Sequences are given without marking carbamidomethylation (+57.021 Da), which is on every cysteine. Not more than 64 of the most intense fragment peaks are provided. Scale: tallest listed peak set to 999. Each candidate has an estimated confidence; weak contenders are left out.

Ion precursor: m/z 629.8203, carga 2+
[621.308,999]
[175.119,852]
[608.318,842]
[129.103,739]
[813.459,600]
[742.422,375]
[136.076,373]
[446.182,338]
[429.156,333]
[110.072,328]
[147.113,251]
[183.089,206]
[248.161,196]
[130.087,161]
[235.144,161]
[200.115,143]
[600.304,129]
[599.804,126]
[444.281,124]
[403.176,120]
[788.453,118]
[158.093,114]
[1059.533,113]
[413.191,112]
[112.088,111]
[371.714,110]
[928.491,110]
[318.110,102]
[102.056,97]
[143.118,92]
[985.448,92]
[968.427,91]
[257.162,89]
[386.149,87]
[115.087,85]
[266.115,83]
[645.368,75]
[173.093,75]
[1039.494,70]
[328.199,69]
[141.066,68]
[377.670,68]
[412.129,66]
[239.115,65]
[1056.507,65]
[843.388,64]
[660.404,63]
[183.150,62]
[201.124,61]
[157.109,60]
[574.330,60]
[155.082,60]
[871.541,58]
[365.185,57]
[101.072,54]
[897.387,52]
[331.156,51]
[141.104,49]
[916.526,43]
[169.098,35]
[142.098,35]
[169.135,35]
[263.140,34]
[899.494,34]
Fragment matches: y1 at 175.119, y6 at 574.330, y7 at 645.368, y8 at 742.422, y8++ at 371.714, y9 at 813.459, y10 at 928.491, y11 at 1059.533, b1 at 200.115, b2 at 331.156, b3 at 446.182, b8 at 843.388, b10 at 985.448, y1-H2O at 157.109, y1-NH3 at 158.093, y2-NH3 at 257.162, y3-NH3 at 328.199, b3-NH3 at 429.156, b7-H2O++ at 377.670, b8-H2O++ at 413.191, b9-NH3 at 897.387, b10-NH3 at 968.427, p-NH3++ at 621.308, AP-CO internal at 141.104, AP internal at 169.098, MDA internal at 318.110, imm. R-NH3 at 112.088
Candidates: {"[+43.0058]-RMDAPASAAAVR": "99%"}
Elemental formula: C50H87N19O17S
Calculated mass: 1257.6248 Da
Bond coverage: 9 of 11
From protein: Aflatoxin B1 aldehyde reductase member 2 (AKR7A2, O43488)
Protein's organism: Homo sapiens
Precursor neutral mass: 1257.626 Da

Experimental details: This sample is of Homo sapiens origin. Protease used: trypsin. Peptide fragmentation: HCD.